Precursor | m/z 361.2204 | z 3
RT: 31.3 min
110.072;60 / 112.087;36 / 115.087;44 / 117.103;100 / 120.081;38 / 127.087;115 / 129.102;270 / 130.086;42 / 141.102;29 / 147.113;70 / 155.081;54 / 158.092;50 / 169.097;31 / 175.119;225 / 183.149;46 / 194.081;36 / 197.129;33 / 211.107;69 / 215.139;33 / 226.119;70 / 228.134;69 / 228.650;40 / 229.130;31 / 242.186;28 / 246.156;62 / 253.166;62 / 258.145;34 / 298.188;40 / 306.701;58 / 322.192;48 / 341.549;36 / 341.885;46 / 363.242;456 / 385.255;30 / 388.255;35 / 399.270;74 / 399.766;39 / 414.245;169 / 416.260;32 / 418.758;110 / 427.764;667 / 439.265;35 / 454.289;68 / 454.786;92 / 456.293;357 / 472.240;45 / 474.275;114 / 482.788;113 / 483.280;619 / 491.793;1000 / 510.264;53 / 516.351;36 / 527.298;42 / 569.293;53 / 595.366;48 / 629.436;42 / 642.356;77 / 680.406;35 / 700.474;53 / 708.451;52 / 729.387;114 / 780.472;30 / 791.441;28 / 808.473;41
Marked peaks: {"175.119": "y1 +R", "246.156": "y2 +A", "456.293": "y4 +PI", "228.650": "y4++", "306.701": "y5++ +R", "363.242": "y6++ +L", "427.764": "y7++ +E", "491.793": "y8++ +Q", "228.134": "b2 +VQ", "158.092": "y1-NH3", "229.130": "y2-NH3", "439.265": "y4-NH3", "595.366": "y5-NH3", "298.188": "y5-NH3++", "708.451": "y6-NH3", "482.788": "y8-H2O++", "483.280": "y8-NH3++", "211.107": "b2-NH3", "112.087": "R-NH3 immonium"}
Putative peptide: VQELRPIAR (99%)
Formula: C47H84N16O13; Theoretical neutral mass: 1080.6404 Da; Precursor error: -0.9 ppm; Source protein: Protein phosphatase Slingshot homolog 3 (SSH3, Q8TE77); Species: Homo sapiens; Stretches of unproven order: P6-I7

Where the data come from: Source species: Homo sapiens. Fragmentation used: HCD.